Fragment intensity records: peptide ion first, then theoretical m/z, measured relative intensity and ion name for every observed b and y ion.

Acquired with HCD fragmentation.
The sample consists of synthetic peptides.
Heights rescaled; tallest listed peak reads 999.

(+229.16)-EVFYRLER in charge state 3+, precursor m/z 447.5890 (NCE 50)
[175.119, 470] "y1"
[304.162, 100] "y2"
[359.213, 999] "b1"
[368.709, 10] "y5(2+)"
[417.246, 130] "y3"
[458.281, 300] "b2"
[605.350, 80] "b3"
[768.413, 10] "b4"

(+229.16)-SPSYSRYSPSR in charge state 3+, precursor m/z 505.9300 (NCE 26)
[175.119, 500] "y1"
[180.106, 30] "y3(2+)"
[305.153, 40] "y5(2+)"
[317.202, 150] "b1"
[359.204, 210] "y3"
[446.236, 200] "y4"
[454.245, 430] "b6(2+)"
[501.287, 240] "b3"
[535.777, 70] "b7(2+)"
[579.293, 360] "b8(2+)"
[600.294, 310] "y10(2+)"
[609.299, 390] "y5"
[664.350, 220] "b4"
[671.335, 999] "b10(2+)"
[751.382, 40] "b5"

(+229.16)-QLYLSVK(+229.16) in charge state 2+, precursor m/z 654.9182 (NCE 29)
[358.229, 999] "b1"
[376.276, 639] "y1"
[471.313, 719] "b2"
[475.344, 250] "y2"
[562.376, 919] "y3"
[634.376, 719] "b3"
[675.460, 719] "y4"
[747.460, 450] "b4"
[834.492, 290] "b5"
[838.524, 859] "y5"
[933.561, 230] "b6"
[951.608, 909] "y6"

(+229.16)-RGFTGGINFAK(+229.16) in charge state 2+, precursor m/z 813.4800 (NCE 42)
[376.276, 999] "y1"
[386.271, 589] "b1"
[403.230, 60] "b6(2+)"
[443.293, 80] "b2"
[447.313, 539] "y2"
[459.772, 60] "b7(2+)"
[516.793, 200] "b8(2+)"
[590.361, 40] "b3"
[594.381, 270] "y3"
[691.409, 110] "b4"
[708.424, 250] "y4"
[748.430, 60] "b5"
[805.452, 410] "b6"
[878.530, 50] "y6"
[918.536, 110] "b7"
[935.551, 190] "y7"
[1032.579, 130] "b8"
[1036.599, 60] "y8"
[1179.647, 70] "b9"
[1240.689, 80] "y10"
[1250.684, 70] "b10"

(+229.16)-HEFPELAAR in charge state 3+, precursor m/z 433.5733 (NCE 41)
[175.119, 330] "y1"
[184.118, 130] "b1(2+)"
[246.156, 70] "y2"
[248.639, 100] "b2(2+)"
[317.193, 180] "y3"
[322.174, 40] "b3(2+)"
[328.690, 30] "y6(2+)"
[367.229, 999] "b1"
[430.277, 440] "y4"
[496.272, 759] "b2"
[559.320, 360] "y5"
[643.340, 140] "b3"
[656.373, 270] "y6"

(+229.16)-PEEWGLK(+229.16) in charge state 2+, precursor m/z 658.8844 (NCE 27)
[376.276, 719] "y1"
[456.266, 709] "b2"
[489.360, 110] "y2"
[546.381, 619] "y3"
[585.308, 999] "b3"
[732.461, 649] "y4"
[771.387, 330] "b4"
[828.409, 200] "b5"
[861.503, 300] "y5"
[941.493, 260] "b6"
[990.546, 110] "y6"

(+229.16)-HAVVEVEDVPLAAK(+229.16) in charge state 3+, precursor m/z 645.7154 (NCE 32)
[269.171, 40] "b3(2+)"
[318.705, 80] "b4(2+)"
[364.747, 360] "y5(2+)"
[367.229, 50] "b1"
[376.276, 180] "y1"
[383.226, 480] "b5(2+)"
[414.281, 10] "y6(2+)"
[432.761, 170] "b6(2+)"
[438.266, 80] "b2"
[447.313, 350] "y2"
[497.282, 110] "b7(2+)"
[518.350, 569] "y3"
[537.335, 240] "b3"
[554.795, 549] "b8(2+)"
[604.330, 30] "b9(2+)"
[631.434, 180] "y4"
[636.403, 220] "b4"
[652.856, 10] "b10(2+)"
[728.487, 999] "y5"
[765.446, 320] "b5"
[827.555, 20] "y6"
[864.514, 90] "b6"
[942.582, 20] "y7"
[993.557, 40] "b7"
[1071.625, 10] "y8"
[1108.584, 320] "b8"
[1207.652, 130] "b9"

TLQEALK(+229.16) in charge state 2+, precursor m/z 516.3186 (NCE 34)
[215.139, 210] "b2"
[343.198, 80] "b3"
[376.276, 999] "y1"
[489.360, 629] "y2"
[560.397, 619] "y3"
[689.440, 549] "y4"
[817.498, 290] "y5"

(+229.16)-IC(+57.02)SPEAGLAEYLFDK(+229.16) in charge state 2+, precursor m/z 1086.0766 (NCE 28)
[343.254, 360] "b1"
[376.276, 999] "y1"
[491.303, 180] "y2"
[503.285, 290] "b2"
[590.317, 380] "b3"
[638.371, 230] "y3"
[751.455, 120] "y4"
[816.412, 200] "b5"
[887.449, 170] "b6"
[914.518, 130] "y5"
[944.471, 100] "b7"
[1043.561, 120] "y6"
[1057.555, 130] "b8"
[1114.598, 140] "y7"
[1128.592, 110] "b9"
[1257.635, 120] "b10"
[1284.704, 140] "y9"
[1355.741, 140] "y10"
[1420.698, 90] "b11"
[1533.782, 70] "b12"
[1581.836, 170] "y12"
[1668.868, 60] "y13"
[1680.850, 50] "b13"
[1795.877, 110] "b14"
[1828.899, 60] "y14"

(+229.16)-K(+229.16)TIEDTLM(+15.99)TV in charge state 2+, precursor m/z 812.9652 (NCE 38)
[118.086, 20] "y1"
[219.134, 100] "y2"
[366.169, 40] "y3"
[523.318, 999] "b5(2+)"
[573.842, 799] "b6(2+)"
[587.428, 80] "b1"
[630.384, 579] "b7(2+)"
[688.476, 50] "b2"
[703.902, 180] "b8(2+)"
[754.426, 30] "b9(2+)"
[801.560, 30] "b3"
[930.602, 50] "b4"
[1045.629, 180] "b5"
[1146.677, 110] "b6"
[1259.761, 70] "b7"
[1406.797, 10] "b8"

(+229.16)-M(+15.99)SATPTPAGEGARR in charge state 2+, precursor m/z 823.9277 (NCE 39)
[175.119, 999] "y1"
[377.206, 80] "b1"
[407.220, 60] "y8(2+)"
[459.279, 130] "y4"
[464.238, 40] "b2"
[506.270, 100] "y10(2+)"
[535.275, 50] "b3"
[592.313, 120] "y12(2+)"
[635.829, 40] "y13(2+)"
[636.322, 140] "b4"
[736.872, 90] "b13(2+)"
[813.433, 90] "y8"
[834.423, 40] "b6"
[1011.533, 170] "y10"
[1188.577, 20] "b10"
[1270.650, 60] "y13"